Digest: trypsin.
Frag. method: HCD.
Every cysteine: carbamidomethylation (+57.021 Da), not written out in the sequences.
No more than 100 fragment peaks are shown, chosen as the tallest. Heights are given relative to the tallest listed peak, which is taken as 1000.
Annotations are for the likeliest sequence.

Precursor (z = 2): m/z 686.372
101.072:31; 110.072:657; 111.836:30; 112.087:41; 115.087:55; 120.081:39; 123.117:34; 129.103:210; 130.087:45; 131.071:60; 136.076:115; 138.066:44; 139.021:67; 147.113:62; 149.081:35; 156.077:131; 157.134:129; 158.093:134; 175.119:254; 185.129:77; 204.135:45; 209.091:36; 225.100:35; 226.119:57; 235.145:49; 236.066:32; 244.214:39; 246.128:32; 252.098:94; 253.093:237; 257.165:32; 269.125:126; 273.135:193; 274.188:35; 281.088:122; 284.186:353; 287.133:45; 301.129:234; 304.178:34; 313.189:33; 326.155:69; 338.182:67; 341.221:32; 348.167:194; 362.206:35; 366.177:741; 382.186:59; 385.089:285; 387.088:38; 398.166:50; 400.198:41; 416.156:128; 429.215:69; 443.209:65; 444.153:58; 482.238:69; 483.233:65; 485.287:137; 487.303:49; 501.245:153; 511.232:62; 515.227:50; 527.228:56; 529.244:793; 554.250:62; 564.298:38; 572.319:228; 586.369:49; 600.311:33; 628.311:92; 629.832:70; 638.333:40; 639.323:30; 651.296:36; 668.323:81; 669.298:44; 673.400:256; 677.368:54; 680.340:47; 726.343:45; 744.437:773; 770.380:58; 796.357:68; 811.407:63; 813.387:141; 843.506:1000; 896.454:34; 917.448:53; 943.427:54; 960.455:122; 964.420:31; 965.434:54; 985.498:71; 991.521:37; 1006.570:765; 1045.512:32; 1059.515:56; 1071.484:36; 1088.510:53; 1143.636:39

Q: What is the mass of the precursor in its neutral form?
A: The value is 1370.729 Da, the product of (m/z − 1.00728) and 2.

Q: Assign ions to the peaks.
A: {"175.119": "y1 +R", "274.188": "y2 +V", "487.303": "y4 +NV", "586.369": "y5 +V", "673.400": "y6 +S", "744.437": "y7 +A", "843.506": "y8 +V", "1006.570": "y9 +Y", "1143.636": "y10 +H", "572.319": "y10^2", "629.832": "y11^2 +D", "366.177": "b3 +IDH", "529.244": "b4 +Y", "628.311": "b5 +V", "158.093": "y1-NH3", "348.167": "b3-H2O", "511.232": "b4-H2O", "338.182": "a3", "501.245": "a4", "600.311": "a5", "677.368": "precursor-H2O^2", "225.100": "internal DH-CO", "253.093": "internal DH", "273.135": "internal HY-CO", "301.129": "internal HY", "313.189": "internal VNV", "400.198": "internal HYV", "416.156": "internal DHY", "515.227": "internal DHYV", "110.072": "immonium H", "112.087": "immonium R-NH3", "136.076": "immonium Y"}

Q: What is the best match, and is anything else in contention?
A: IDHYVASVNVVR [99%]

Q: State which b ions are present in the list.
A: b3, b4 and b5.

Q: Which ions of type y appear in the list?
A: y1, y2, y4, y5, y6, y7, y8, y9, y10 and y11.